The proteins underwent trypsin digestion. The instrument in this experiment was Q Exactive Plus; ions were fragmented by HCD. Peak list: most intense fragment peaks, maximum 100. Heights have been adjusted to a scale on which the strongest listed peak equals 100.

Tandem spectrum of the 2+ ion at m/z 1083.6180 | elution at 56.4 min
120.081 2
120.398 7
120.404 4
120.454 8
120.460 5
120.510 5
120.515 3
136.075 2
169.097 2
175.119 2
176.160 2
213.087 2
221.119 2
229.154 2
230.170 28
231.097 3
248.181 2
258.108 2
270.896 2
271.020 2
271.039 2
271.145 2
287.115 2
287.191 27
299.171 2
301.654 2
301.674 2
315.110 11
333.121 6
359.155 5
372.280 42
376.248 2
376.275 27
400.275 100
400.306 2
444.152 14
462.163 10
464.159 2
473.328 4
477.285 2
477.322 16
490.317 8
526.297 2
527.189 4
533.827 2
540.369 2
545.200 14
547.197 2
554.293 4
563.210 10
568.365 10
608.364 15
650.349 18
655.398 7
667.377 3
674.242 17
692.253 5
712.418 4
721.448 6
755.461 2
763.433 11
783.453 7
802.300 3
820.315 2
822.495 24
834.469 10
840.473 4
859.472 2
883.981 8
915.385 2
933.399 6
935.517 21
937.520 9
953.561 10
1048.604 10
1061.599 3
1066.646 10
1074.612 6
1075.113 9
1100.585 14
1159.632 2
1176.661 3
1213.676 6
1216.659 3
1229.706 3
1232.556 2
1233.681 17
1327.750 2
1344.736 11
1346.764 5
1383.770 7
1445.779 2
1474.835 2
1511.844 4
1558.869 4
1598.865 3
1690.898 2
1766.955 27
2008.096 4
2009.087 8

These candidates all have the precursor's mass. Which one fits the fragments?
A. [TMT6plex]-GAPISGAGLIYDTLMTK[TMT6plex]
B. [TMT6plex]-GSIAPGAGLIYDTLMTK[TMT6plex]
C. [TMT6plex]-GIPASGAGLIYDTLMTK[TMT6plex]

Option C, [TMT6plex]-GIPASGAGLIYDTLMTK[TMT6plex]. Matched ions (b and y): 23 for A, 21 for B and 26 for C.

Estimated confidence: 0.99
Labelled peaks: 400.275 -> b(2), 372.280 -> a(2), 230.170 -> tag ion, 1766.955 -> y(15), 287.191 -> b(1), 376.275 -> y(1), 822.495 -> y(5), 477.322 -> y(2), 608.364 -> y(3), 1100.585 -> y(7), 1344.736 -> b(12), 953.561 -> b(9), 568.365 -> b(4), 1066.646 -> b(10), 937.520 -> y(6), 1075.113 -> precursor-H2O²⁺+i, 883.981 -> y(15)²⁺, 783.453 -> b(7), 655.398 -> b(5), 1383.770 -> y(10), 1074.612 -> precursor-H2O²⁺, 721.448 -> y(4), 1213.676 -> y(8), 1511.844 -> y(12), 840.473 -> b(8), 712.418 -> b(6), 1558.869 -> b(14), 1229.706 -> b(11), 1598.865 -> y(13), 299.171 -> int. GAGL, 540.369 -> a(4), 136.075 -> Y immonium, 755.461 -> a(7), 1445.779 -> b(13), 169.097 -> int. PA